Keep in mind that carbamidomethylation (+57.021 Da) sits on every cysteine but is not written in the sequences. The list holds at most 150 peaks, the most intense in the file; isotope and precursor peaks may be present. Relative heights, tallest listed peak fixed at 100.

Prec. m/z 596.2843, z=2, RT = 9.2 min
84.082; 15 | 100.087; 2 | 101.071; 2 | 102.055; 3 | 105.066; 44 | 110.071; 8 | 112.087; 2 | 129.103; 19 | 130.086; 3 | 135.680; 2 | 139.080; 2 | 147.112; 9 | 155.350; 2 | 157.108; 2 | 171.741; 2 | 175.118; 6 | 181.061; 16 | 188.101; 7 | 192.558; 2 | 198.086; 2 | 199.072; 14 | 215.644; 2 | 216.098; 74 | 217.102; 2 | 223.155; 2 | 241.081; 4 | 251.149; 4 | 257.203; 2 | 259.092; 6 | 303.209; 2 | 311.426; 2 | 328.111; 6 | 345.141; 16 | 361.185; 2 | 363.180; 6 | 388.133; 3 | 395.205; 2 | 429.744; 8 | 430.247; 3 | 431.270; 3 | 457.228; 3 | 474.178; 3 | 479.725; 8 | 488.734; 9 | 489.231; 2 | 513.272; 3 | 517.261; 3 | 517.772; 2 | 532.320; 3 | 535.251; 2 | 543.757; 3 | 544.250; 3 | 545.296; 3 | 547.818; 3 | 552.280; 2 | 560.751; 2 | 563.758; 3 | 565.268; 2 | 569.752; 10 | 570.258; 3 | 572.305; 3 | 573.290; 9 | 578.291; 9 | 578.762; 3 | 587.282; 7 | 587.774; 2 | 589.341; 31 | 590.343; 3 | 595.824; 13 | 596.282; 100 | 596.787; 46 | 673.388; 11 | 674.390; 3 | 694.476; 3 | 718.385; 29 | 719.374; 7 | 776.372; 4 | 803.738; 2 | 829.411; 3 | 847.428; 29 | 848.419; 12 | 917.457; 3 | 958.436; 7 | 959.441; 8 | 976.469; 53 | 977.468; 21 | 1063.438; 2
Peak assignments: y1 +K (147.112), y2 +R (303.209), y3 +Q (431.270), y4 +T (532.320), y5 +G (589.341), y6 +E (718.385), y7 +E (847.428), y8 +E (976.469), y8^2 (488.734), b2 +SQ (216.098), b3 +E (345.141), b4 +E (474.178), y1-18 (129.103), y1-17 (130.086), y5-17 (572.305), y7-18 (829.411), y8-17 (959.441), y8-18^2 (479.725), y9-18^2 (543.757), y9-17^2 (544.250), b2-18 (198.086), b2-17 (199.072), b3-17 (328.111), a2 (188.101), prec-18^2 (587.282), prec-17^2 (587.774), prec^2 (596.282), int EE-18 (241.081), int EE (259.092), int EEE (388.133), immonium K-17 (84.082), immonium Q (101.071), immonium E (102.055), immonium R-17 (112.087), b2 isotope (217.102), y8^2 isotope (489.231), y5 isotope (590.343), prec^2 isotope (596.787), y8 isotope (977.468)
Candidate: SQEEEGTQRK - 0.99
Elemental formula: C46H78N16O21
Theoretical neutral mass: 1190.5527 Da
Matched intensity: 69%
Residues the ladder does not order: S1-Q2

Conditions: Organism: Homo sapiens. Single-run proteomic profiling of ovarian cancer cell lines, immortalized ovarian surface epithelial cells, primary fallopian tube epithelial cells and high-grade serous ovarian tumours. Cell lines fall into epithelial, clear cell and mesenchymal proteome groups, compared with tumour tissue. The sample: material: high-grade serous ovarian tumour tissue; clinical group: high-grade serous ovarian cancer. The peptides result from digestion with trypsin. The experiment used HCD for fragmentation.